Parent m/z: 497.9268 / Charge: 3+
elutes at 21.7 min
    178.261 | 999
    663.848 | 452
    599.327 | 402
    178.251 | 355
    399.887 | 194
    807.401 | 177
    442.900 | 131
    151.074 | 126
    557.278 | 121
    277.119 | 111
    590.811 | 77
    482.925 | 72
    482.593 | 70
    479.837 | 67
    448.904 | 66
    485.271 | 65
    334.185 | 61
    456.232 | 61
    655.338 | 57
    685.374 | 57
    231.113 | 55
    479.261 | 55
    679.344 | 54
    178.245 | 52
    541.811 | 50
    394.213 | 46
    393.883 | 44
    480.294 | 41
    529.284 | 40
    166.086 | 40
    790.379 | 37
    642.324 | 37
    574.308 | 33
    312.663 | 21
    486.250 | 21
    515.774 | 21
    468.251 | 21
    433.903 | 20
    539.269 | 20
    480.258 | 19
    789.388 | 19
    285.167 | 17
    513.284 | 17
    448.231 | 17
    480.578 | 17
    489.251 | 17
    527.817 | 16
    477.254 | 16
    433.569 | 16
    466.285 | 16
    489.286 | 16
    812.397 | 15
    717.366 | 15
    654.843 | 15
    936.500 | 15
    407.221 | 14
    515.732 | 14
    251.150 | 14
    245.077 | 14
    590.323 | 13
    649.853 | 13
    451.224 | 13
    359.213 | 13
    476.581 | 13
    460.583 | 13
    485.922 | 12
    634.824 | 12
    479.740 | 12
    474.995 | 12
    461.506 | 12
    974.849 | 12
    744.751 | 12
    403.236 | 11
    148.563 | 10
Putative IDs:
* RQGNTKQRIDEF, probability 99%
PTMs: none | Calculated mass: 1490.7590 Da | Explained intensity: 40% | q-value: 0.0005 | Precursor neutral mass: 1490.759 Da | Residues the ladder does not order: R1-Q2, G3-N4
Marked peaks:
y1: 166.086
y2-H2O: 277.119
b2: 285.167
b6-H2O++: 334.185
b7++: 407.221
b4: 456.232
y7++: 468.251
b8++: 485.271
a5: 529.284
b5-H2O: 539.269
b9++: 541.811
b5: 557.278
b10-H2O++: 590.323
b10-NH3++: 590.811
b10++: 599.327
b11-H2O++: 654.843
b11-NH3++: 655.338
b11++: 663.848
y5: 679.344
b6: 685.374
y6-H2O: 789.388
y6-NH3: 790.379
y6: 807.401

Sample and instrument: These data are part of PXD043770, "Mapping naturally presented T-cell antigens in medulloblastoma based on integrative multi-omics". Sample source (organism): Homo sapiens. Experimental condition: material: brain tumor tissue; clinical group: medulloblastoma; extract: HLA class I immunoprecipitation (W6/32). Protease treatment was omitted before the peptides were measured. Fragmentation by CID; spectra measured on Orbitrap Fusion Lumos.